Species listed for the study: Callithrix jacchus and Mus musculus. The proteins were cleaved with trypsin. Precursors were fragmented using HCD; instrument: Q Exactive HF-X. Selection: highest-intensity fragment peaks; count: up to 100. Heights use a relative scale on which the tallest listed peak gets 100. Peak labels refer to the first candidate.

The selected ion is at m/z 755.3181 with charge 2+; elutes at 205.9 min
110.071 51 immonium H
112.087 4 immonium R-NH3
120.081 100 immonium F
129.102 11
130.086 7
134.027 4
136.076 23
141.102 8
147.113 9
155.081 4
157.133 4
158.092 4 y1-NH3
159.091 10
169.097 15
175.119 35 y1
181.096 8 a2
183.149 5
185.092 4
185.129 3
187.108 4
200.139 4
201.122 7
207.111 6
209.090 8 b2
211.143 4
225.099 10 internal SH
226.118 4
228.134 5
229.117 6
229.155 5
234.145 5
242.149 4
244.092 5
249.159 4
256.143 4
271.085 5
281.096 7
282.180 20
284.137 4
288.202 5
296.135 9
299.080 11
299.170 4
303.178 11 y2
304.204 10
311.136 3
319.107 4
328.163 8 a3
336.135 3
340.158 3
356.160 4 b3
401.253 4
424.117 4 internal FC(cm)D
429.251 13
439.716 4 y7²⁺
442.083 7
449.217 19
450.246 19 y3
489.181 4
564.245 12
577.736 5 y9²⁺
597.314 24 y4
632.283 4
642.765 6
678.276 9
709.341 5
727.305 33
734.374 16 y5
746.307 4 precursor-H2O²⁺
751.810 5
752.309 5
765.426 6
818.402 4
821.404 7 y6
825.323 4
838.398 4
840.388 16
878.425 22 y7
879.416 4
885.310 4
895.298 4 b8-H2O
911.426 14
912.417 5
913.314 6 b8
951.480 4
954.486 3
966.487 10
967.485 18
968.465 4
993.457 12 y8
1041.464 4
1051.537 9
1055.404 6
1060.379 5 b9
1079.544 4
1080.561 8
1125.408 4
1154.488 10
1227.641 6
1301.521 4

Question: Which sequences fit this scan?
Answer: (pyro)-QPFC(cm)DGSHFFQR
Estimated confidence: secure
Next best: none found

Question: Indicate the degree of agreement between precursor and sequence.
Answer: Since the calculated m/z is 755.3144, the error works out to +4.9 ppm.

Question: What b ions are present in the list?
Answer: b2, b3, b8 and b9.

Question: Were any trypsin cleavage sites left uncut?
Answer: No missed sites.

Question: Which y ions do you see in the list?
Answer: y1, y2, y3, y4, y5, y6, y7, y8 and y9.